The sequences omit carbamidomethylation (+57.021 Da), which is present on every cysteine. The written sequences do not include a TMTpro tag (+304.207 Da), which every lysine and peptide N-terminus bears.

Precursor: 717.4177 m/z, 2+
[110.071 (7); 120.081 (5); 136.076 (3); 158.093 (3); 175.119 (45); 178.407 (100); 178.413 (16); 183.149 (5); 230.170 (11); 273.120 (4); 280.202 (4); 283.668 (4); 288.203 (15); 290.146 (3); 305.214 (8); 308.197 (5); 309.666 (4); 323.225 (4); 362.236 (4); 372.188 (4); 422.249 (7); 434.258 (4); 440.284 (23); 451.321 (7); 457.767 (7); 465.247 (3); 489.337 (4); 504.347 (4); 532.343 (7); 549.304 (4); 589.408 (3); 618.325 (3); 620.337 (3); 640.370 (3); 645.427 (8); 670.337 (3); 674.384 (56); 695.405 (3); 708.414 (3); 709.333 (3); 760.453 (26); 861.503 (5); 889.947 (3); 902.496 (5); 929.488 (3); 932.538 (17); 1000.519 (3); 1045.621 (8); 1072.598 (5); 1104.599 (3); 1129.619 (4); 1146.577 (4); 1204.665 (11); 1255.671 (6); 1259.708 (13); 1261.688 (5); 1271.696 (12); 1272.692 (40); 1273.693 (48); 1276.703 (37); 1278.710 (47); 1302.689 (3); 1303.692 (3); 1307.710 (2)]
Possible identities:
* GGILDTAIVDR, near certain, 99%
Modifications: only the fixed ones; Formula: C56[13C]7H109N15[15N]2O20; Share of listed intensity explained: 31%; Cleavages seen: 9 of 10; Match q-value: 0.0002; Protein: Proteasomal ATPase-associated factor 1 (PAAF1, Q9BRP4); Position in protein: 177-187; Neutral mass: 1432.821 Da
Identified fragments:
m/z 175.119: y(1)
m/z 290.146: y(2)
m/z 674.384: y(6)
m/z 902.496: y(8)
m/z 1072.598: y(10)
m/z 362.236: b(1)
m/z 532.343: b(3)
m/z 645.427: b(4)
m/z 760.453: b(5)
m/z 861.503: b(6)
m/z 932.538: b(7)
m/z 1045.621: b(8)
m/z 1259.708: b(10)
m/z 158.093: y(1)-NH3
m/z 273.120: y(2)-NH3
m/z 372.188: y(3)-NH3
m/z 504.347: a(3)
m/z 708.414: parent-H2O++
m/z 305.214: tag ion

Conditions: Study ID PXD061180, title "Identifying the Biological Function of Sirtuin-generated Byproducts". The sample under study is from Homo sapiens. Sample conditions: strain: HCT116; material: cell lysate; extract: soluble fraction after 48-58 °C heat gradient; multiplexed treatments: water control, O-acetyl-ADP-ribose, ADP-ribose, nicotinamide, NAD, AMP (1 mM each). Proteolytic enzyme: trypsin. Setup: Orbitrap Fusion Lumos, HCD.